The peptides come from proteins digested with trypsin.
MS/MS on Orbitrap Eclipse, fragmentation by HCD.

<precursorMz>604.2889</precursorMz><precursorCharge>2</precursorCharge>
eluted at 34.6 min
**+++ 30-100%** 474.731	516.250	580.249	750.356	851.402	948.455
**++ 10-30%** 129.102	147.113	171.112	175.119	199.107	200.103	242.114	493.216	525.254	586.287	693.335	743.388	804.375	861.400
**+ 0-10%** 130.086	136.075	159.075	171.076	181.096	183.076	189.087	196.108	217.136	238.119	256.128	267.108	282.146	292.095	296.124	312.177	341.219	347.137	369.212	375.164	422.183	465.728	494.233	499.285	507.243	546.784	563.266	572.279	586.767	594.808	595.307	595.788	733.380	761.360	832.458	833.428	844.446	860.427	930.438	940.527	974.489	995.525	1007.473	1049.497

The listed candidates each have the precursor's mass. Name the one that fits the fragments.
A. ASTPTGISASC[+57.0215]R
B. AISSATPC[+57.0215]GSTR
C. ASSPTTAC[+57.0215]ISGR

The answer is A. How many b and y ions match? 12 for A, 2 for B and 4 for C.

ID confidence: 99%
Peaks accounted for:
m/z 175.119: y1 +R
m/z 422.183: y3 +SC[+57.0215]
m/z 493.216: y4 +A
m/z 580.249: y5 +S
m/z 693.335: y6 +I
m/z 750.356: y7 +G
m/z 851.402: y8 +T
m/z 948.455: y9 +P
m/z 474.731: y9^2
m/z 1049.497: y10 +T
m/z 525.254: y10^2
m/z 159.075: b2 +AS
m/z 930.438: y9-H2O
m/z 465.728: y9-H2O^2
m/z 516.250: y10-H2O^2
m/z 242.114: b3-H2O
m/z 171.076: ST-H2O internal
m/z 171.112: GI internal
m/z 181.096: TP-H2O internal
m/z 189.087: ST internal
m/z 199.107: TP internal
m/z 238.119: PTG-H2O internal
m/z 256.128: PTG internal
m/z 369.212: PTGI internal